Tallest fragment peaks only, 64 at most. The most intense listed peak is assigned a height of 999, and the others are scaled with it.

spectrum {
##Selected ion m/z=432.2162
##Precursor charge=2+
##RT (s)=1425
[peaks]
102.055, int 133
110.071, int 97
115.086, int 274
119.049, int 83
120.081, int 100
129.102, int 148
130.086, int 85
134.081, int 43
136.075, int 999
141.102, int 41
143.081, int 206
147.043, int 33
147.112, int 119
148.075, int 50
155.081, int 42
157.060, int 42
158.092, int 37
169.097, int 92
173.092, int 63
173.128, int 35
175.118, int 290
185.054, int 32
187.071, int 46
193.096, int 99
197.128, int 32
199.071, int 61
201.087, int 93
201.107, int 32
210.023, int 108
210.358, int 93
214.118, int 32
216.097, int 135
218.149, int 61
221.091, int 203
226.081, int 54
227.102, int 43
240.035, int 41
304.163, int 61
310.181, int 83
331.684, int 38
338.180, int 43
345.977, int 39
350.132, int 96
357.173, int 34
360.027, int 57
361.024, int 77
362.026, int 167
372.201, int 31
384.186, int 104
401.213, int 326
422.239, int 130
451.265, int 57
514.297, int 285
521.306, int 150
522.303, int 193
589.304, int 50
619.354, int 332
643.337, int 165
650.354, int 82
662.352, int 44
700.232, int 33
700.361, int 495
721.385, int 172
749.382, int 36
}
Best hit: YGELPER (99%)
PTMs: none
Molecular formula: C38H58N10O13
Matched intensity: 45%
Bonds covered: 6 of 6
Measured neutral mass: 862.418 Da
Stretches of unproven order: none
Peak labels: y1 = 175.118, y2 = 304.163, y3 = 401.213, y4 = 514.297, y5 = 643.337, y6 = 700.361, b2 = 221.091, b3 = 350.132, y1-NH3 = 158.092, y3-NH3 = 384.186, a2 = 193.096, GE internal = 187.071, PE internal = 227.102, imm(E) = 102.055, imm(Y) = 136.075
Apparently also in the isolation window: AAAEVGFAK/2 at m/z 432.23, with b2 = 143.081, y1 = 147.112, b3 = 214.118, y2 = 218.149, y4 = 422.239, y5 = 521.306, y7 = 721.385

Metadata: The protein sample was treated with trypsin for digestion. Recorded on Q Exactive HF.